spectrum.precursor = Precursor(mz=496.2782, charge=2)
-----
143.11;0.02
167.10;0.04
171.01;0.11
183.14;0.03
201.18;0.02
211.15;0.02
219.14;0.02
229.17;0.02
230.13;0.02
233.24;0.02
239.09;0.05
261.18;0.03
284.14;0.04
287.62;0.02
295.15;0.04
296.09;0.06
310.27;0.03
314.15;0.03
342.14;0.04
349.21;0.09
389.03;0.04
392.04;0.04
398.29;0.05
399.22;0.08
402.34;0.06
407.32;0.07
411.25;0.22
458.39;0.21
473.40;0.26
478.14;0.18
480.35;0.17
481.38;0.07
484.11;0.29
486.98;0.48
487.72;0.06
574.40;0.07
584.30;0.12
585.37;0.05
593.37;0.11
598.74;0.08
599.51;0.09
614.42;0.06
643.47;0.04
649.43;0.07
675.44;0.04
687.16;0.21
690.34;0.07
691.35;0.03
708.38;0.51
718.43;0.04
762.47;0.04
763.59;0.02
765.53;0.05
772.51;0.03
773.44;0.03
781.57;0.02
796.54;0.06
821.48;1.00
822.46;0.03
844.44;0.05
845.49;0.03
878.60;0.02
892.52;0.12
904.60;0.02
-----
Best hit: VAIDIMTTK, probability 99%
Modifications: none | Calculated monoisotopic mass: 990.5420 Da | Explained intensity: 52% | Bond coverage: 7 of 8 | Protein: Uridine kinase (udk, A6QHF2) | Neutral mass: 990.542 Da | Order not fixed by the main ion series: none
Peak assignments: y(3) 349.21, y(4) 480.35, y(5) 593.37, y(6) 708.38, y(7) 821.48, y(7)++ 411.25, y(8) 892.52, b(2) 171.01, b(3) 284.14, b(4) 399.22, b(6) 643.47, b(8) 845.49, y(2)-H2O 230.13, y(6)-H2O 690.34, a(2) 143.11, precursor-H2O++ 486.98, y(4) M+1 481.38, y(7) M+1 822.46

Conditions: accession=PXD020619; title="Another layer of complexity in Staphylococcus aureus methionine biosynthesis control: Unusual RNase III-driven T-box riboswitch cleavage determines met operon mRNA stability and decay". The material is from Staphylococcus aureus subsp. aureus str. Newman. Sample details: strain: Newman; material: cells; medium: chemically defined medium without methionine; treatment: methionine addition after methionine deprivation; dose: 10 mM methionine. Protease used: trypsin. Fragment tolerance: 0.5 m/z.